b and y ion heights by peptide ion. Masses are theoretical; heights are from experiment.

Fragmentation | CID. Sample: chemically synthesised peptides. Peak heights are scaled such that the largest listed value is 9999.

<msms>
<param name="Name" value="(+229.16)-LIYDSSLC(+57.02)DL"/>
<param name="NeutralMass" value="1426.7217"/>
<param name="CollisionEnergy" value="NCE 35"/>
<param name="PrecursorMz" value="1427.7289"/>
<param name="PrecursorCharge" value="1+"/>
<m_z>456.338 619.402 734.429 821.461 908.493 972.398 1021.577 1085.482 1181.607 1296.634</m_z>
<rel>800 1000 6401 1400 2400 100 2700 200 2300 9999</rel>
<assignment>"b2" "b3" "b4" "b5" "b6" "y8" "b7" "y9" "b8" "b9"</assignment>
</msms>

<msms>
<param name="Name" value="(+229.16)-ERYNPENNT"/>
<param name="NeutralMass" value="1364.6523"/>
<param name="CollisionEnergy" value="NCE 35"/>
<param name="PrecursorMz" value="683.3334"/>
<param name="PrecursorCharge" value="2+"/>
<m_z>234.108 348.151 359.213 396.714 445.240 509.761 515.314 566.783 574.247 623.804 792.420 851.353 889.473 1007.454 1018.516 1132.558</m_z>
<rel>200 500 500 500 600 3601 700 4199 2199 9999 2900 100 100 500 900 700</rel>
<assignment>"y2" "y3" "b1" "b4^2" "b5^2" "b6^2" "b2" "b7^2" "y5" "b8^2" "b4" "y7" "b5" "y8" "b6" "b7"</assignment>
</msms>

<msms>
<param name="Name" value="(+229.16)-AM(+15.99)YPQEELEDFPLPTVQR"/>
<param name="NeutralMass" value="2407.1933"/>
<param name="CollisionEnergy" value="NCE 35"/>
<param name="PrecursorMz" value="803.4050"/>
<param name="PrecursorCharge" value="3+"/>
<m_z>301.207 303.178 402.246 405.745 448.243 479.279 503.294 536.793 600.346 601.314 611.306 657.856 708.359 713.430 722.378 786.899 810.483 836.417 850.928 899.455 957.552 965.460 980.986 1054.504 1072.579 1094.503 1201.621 1207.587 1336.629 1451.656 1598.725 1808.861</m_z>
<rel>300 500 600 800 500 800 300 100 7797 2600 3401 500 700 1800 600 1300 9999 1800 300 400 1300 1999 400 300 1300 2700 500 600 300 1200 600 100</rel>
<assignment>"b1" "y2" "y3" "y7^2" "b2" "y8^2" "y4" "y9^2" "y5" "y10^2" "b3" "y11^2" "b4" "y6" "y12^2" "y13^2" "y7" "b5" "y14^2" "y15^2" "y8" "b6" "y16^2" "y17^2" "y9" "b7" "y10" "b8" "b9" "b10" "b11" "b13"</assignment>
</msms>

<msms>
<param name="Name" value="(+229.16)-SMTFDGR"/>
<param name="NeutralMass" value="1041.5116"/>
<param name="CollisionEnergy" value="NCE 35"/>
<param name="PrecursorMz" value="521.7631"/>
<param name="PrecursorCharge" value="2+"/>
<m_z>175.119 232.140 317.202 347.167 448.243 494.236 549.290 595.283 696.359 726.324 811.386 868.407</m_z>
<rel>200 6000 100 100 300 700 300 100 400 100 9999 400</rel>
<assignment>"y1" "y2" "b1" "y3" "b2" "y4" "b3" "y5" "b4" "y6" "b5" "b6"</assignment>
</msms>

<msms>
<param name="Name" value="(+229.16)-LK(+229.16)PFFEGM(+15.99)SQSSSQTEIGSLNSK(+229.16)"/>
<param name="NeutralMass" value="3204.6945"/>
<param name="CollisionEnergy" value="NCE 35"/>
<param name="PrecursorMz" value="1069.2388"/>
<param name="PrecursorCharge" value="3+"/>
<m_z>343.254 350.760 376.276 463.308 472.820 474.290 546.354 577.351 610.876 639.387 690.435 700.512 712.904 756.420 777.467 783.912 797.565 820.450 834.488 847.942 863.966 891.458 907.482 944.633 947.572 950.998 964.975 993.486 1015.027 1058.007 1076.615 1091.702 1130.072 1131.542 1177.663 1186.614 1215.125 1220.744 1253.602 1258.641 1277.766 1305.721 1315.183 1372.204 1392.753 1415.720 1424.801 1432.231 1479.785 1511.833 1566.817 1639.892 1726.924 1900.988 1985.965</m_z>
<rel>256 256 897 1153 256 256 256 2307 1282 384 1666 1794 513 384 1922 256 256 2435 9999 128 1025 256 897 513 3974 1282 128 128 2435 1153 1410 384 7309 513 2820 7821 2051 769 641 1025 128 897 1282 1153 897 513 384 384 769 256 897 384 128 128 128</rel>
<assignment>"b1" "b2^2" "y1" "y2" "b4^2" "y7^2" "b5^2" "y3" "b6^2" "b7^2" "y4" "b2" "b8^2" "b9^2" "y5" "y13^2" "b3" "b10^2" "y6" "y14^2" "b11^2" "y15^2" "b12^2" "b4" "y7" "b13^2" "y16^2" "y17^2" "b14^2" "y18^2" "y8" "b5" "b16^2" "y19^2" "y9" "b17^2" "b18^2" "b6" "y21^2" "b19^2" "b7" "y10" "b20^2" "b21^2" "y11" "b22^2" "b8" "y22^2" "y12" "b9" "y13" "b10" "b11" "b13" "y17"</assignment>
</msms>

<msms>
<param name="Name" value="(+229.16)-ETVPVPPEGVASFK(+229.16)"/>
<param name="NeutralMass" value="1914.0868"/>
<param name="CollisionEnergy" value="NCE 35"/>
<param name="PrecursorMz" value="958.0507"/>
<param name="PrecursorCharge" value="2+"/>
<m_z>359.213 376.276 460.260 523.344 532.303 559.329 580.829 610.376 656.382 681.413 728.424 755.450 780.482 837.503 852.503 966.546 1063.599 1078.598 1135.620 1160.651 1234.688 1259.720 1305.725 1356.772 1392.757 1455.841 1539.826 1556.889</m_z>
<rel>800 600 2400 400 300 5000 1500 900 1200 800 300 6098 200 1000 400 200 600 400 100 9999 200 200 200 7201 100 300 200 300</rel>
<assignment>"b1" "y1" "b2" "y2" "y8^2" "b3" "y9^2" "y3" "b4" "y4" "y12^2" "b5" "y5" "y6" "b6" "y7" "y8" "b8" "b9" "y9" "b10" "y10" "b11" "y11" "b12" "y12" "b13" "y13"</assignment>
</msms>

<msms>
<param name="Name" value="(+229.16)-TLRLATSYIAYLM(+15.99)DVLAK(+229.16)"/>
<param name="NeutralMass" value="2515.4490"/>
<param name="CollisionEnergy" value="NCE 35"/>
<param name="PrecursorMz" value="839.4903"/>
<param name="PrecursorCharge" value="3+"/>
<m_z>331.218 376.276 443.290 447.313 461.267 486.806 517.810 560.397 568.337 599.341 600.403 624.879 634.860 659.465 660.398 691.402 713.487 741.930 772.933 774.492 784.524 798.472 816.449 866.973 871.989 885.572 921.528 929.503 959.034 972.604 979.037 1034.612 1035.579 1037.084 1071.098 1093.626 1135.667 1197.675 1248.751 1268.712 1319.788 1482.852 1595.936</m_z>
<rel>109 5000 217 6523 217 543 217 8368 978 217 326 1631 109 4348 4455 326 870 9237 1087 4782 1087 5976 5107 2391 4130 217 3044 9999 326 217 7172 1522 9779 652 7392 109 435 978 870 761 1631 978 761</rel>
<assignment>"b1" "y1" "b6^2" "y2" "y6^2" "b7^2" "y7^2" "y3" "b8^2" "y8^2" "b3" "b9^2" "y9^2" "y4" "b10^2" "y10^2" "b4" "b11^2" "y11^2" "y5" "b5" "b12^2" "y12^2" "y13^2" "b13^2" "b6" "y6" "b14^2" "y15^2" "b7" "b15^2" "y7" "b16^2" "y16^2" "b17^2" "y17^2" "b8" "y8" "b9" "y9" "b10" "b11" "b12"</assignment>
</msms>